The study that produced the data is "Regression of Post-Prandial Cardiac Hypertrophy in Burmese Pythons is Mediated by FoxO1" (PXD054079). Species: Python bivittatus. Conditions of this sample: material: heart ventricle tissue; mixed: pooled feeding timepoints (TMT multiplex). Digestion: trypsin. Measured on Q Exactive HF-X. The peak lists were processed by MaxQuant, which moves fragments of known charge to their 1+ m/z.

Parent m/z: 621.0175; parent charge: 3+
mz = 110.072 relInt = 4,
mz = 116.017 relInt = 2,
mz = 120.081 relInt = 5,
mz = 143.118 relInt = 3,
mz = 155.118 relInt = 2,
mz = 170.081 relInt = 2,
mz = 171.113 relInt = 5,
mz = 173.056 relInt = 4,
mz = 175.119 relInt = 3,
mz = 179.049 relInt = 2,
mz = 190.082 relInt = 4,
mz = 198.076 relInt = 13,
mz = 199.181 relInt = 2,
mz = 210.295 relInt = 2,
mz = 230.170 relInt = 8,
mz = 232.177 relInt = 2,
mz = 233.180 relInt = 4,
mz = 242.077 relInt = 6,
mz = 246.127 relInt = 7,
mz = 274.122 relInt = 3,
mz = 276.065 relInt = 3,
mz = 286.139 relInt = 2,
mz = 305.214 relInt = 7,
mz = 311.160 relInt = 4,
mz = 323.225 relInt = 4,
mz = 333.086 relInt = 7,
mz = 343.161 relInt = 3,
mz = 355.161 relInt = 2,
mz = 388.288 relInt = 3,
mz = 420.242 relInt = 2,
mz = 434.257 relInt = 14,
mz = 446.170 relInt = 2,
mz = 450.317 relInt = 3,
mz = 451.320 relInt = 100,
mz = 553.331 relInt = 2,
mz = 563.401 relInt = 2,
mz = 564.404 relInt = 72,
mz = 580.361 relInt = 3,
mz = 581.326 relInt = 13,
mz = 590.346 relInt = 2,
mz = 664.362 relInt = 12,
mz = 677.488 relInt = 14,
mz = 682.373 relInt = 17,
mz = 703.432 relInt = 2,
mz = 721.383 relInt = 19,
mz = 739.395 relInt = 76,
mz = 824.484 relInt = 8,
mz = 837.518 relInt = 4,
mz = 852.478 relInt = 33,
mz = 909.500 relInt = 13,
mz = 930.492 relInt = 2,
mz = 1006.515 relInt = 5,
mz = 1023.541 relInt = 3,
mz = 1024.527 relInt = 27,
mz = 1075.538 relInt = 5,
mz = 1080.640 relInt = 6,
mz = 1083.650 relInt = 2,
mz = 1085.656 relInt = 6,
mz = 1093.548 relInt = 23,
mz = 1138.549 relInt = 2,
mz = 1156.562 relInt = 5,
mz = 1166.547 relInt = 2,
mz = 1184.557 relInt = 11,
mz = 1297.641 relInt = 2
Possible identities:
- (tmtpro)-EFTGLGDC(cam)LIK(tmtpro) 99%
Modifications: a TMTpro tag on the N-terminus, carbamidomethylation on C8 and a TMTpro tag on K11 | Precursor mass error: -0.3 ppm | Intensity explained: 79% | Bond coverage: 10 of 10 | Taxon: Python bivittatus | Observed mass: 1860.031 Da
Peak assignments:
mz = 110.072 relInt = 4 label = ?,
mz = 116.017 relInt = 2 label = ?,
mz = 120.081 relInt = 5 label = immonium F,
mz = 143.118 relInt = 3 label = internal GL-CO,
mz = 155.118 relInt = 2 label = ?,
mz = 170.081 relInt = 2 label = ?,
mz = 171.113 relInt = 5 label = internal GL,
mz = 173.056 relInt = 4 label = internal GD,
mz = 175.119 relInt = 3 label = ?,
mz = 179.049 relInt = 2 label = ?,
mz = 190.082 relInt = 4 label = ?,
mz = 198.076 relInt = 13 label = ?,
mz = 199.181 relInt = 2 label = ?,
mz = 210.295 relInt = 2 label = ?,
mz = 230.170 relInt = 8 label = ?,
mz = 232.177 relInt = 2 label = ?,
mz = 233.180 relInt = 4 label = ?,
mz = 242.077 relInt = 6 label = ?,
mz = 246.127 relInt = 7 label = internal C(cam)L-CO,
mz = 274.122 relInt = 3 label = internal C(cam)L,
mz = 276.065 relInt = 3 label = internal DC(cam),
mz = 286.139 relInt = 2 label = internal LGD,
mz = 305.214 relInt = 7 label = tag ion,
mz = 311.160 relInt = 4 label = ?,
mz = 323.225 relInt = 4 label = ?,
mz = 333.086 relInt = 7 label = internal GDC(cam),
mz = 343.161 relInt = 3 label = internal GLGD,
mz = 355.161 relInt = 2 label = ?,
mz = 388.288 relInt = 3 label = ?,
mz = 420.242 relInt = 2 label = ?,
mz = 434.257 relInt = 14 label = b1,
mz = 446.170 relInt = 2 label = internal LGDC(cam),
mz = 450.317 relInt = 3 label = ?,
mz = 451.320 relInt = 100 label = y1,
mz = 553.331 relInt = 2 label = a2,
mz = 563.401 relInt = 2 label = ?,
mz = 564.404 relInt = 72 label = y2,
mz = 580.361 relInt = 3 label = ?,
mz = 581.326 relInt = 13 label = b2,
mz = 590.346 relInt = 2 label = ?,
mz = 664.362 relInt = 12 label = b3-H2O,
mz = 677.488 relInt = 14 label = y3,
mz = 682.373 relInt = 17 label = b3,
mz = 703.432 relInt = 2 label = ?,
mz = 721.383 relInt = 19 label = b4-H2O,
mz = 739.395 relInt = 76 label = b4,
mz = 824.484 relInt = 8 label = a5,
mz = 837.518 relInt = 4 label = y4,
mz = 852.478 relInt = 33 label = b5,
mz = 909.500 relInt = 13 label = b6,
mz = 930.492 relInt = 2 label = ?,
mz = 1006.515 relInt = 5 label = b7-H2O,
mz = 1023.541 relInt = 3 label = ?,
mz = 1024.527 relInt = 27 label = b7,
mz = 1075.538 relInt = 5 label = ?,
mz = 1080.640 relInt = 6 label = ?,
mz = 1083.650 relInt = 2 label = ?,
mz = 1085.656 relInt = 6 label = ?,
mz = 1093.548 relInt = 23 label = ?,
mz = 1138.549 relInt = 2 label = ?,
mz = 1156.562 relInt = 5 label = a8,
mz = 1166.547 relInt = 2 label = b8-H2O,
mz = 1184.557 relInt = 11 label = b8,
mz = 1297.641 relInt = 2 label = b9